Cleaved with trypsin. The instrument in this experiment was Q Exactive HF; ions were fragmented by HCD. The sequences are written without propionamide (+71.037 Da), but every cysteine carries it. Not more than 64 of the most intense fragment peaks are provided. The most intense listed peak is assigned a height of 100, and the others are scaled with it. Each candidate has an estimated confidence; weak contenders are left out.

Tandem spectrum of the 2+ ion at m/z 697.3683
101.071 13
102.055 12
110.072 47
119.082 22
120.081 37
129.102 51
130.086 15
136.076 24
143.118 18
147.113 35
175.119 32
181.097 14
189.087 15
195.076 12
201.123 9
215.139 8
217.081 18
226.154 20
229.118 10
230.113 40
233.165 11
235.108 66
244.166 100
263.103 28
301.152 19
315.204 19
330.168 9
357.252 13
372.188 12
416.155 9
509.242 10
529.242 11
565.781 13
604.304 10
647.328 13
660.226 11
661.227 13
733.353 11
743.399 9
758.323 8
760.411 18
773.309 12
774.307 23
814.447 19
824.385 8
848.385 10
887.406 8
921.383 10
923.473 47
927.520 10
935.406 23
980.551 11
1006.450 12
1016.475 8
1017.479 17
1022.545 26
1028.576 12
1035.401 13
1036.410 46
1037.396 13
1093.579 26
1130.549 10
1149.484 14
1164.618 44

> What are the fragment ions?
y1 +R	175.12
y5	647.33
y6 +L	760.41
y7 +Y	923.47
y8 +V	1022.55
y9 +A	1093.58
y10 +A	1164.62
b2 +TQ	230.11
b3 +A	301.15
b4 +A	372.19
imm Q	101.07
imm Y	136.08

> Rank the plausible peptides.
TQAAVYLQASWR (0.99)

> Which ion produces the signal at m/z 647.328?
Identity of m/z 647.328: y5 - the last 5 residues (QASWR), charge 1+.